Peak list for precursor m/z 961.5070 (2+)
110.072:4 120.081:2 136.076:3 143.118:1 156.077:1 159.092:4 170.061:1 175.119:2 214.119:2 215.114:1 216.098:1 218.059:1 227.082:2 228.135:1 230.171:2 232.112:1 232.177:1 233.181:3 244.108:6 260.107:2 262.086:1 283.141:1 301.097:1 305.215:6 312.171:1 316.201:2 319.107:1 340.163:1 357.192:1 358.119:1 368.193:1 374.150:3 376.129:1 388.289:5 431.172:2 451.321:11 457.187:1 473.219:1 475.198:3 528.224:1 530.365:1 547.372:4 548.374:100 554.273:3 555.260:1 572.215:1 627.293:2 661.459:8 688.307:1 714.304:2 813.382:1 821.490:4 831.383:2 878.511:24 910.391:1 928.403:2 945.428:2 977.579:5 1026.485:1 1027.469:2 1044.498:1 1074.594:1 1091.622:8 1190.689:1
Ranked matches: {"WGLGGTC[Carbamidomethyl]VNVGC[Carbamidomethyl]IPK[TMTpro]": "99%"}
PTMs: carbamidomethylation on C7, carbamidomethylation on C12 and a TMTpro tag on K15; Elemental formula: C78[13C]7H137N21[15N]2O23S2; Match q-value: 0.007; Measured neutral mass: 1920.999 Da; Order not shown by the fragments: W1-G2, G4-C7
Explained peaks: 159.092 -> imm(W); 214.119 -> internal VN; 216.098 -> internal GGT; 218.059 -> internal GC[Carbamidomethyl]; 228.135 -> internal GLG; 232.112 -> internal C[Carbamidomethyl]V-CO; 244.108 -> b(2); 260.107 -> internal C[Carbamidomethyl]V; 262.086 -> internal TC[Carbamidomethyl]; 301.097 -> internal GTC[Carbamidomethyl]-H2O; 305.215 -> intact tag; 319.107 -> internal GTC[Carbamidomethyl]; 357.192 -> b(3); 374.150 -> internal C[Carbamidomethyl]VN; 376.129 -> internal GGTC[Carbamidomethyl]; 431.172 -> internal NVGC[Carbamidomethyl]; 451.321 -> y(1); 473.219 -> internal C[Carbamidomethyl]VNV; 475.198 -> internal TC[Carbamidomethyl]VN; 530.365 -> y(2)-H2O; 548.374 -> y(2); 554.273 -> b(6)-H2O; 661.459 -> y(3); 714.304 -> b(7)-H2O; 821.490 -> y(4); 831.383 -> b(8); 878.511 -> y(5); 928.403 -> b(9)-NH3; 945.428 -> b(9); 977.579 -> y(6); 1026.485 -> b(10)-H2O; 1027.469 -> b(10)-NH3; 1044.498 -> b(10); 1074.594 -> y(7)-NH3; 1091.622 -> y(7); 1190.689 -> y(8)

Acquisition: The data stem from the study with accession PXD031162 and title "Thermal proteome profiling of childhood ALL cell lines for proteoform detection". The sample under study is from Homo sapiens. Sample conditions: material: cells; health: childhood B cell precursor acute lymphoblastic leukemia; extract: soluble protein after heat treatment; fraction: 55. Digestion enzyme: trypsin. MS/MS on Q Exactive HF, fragmentation by HCD.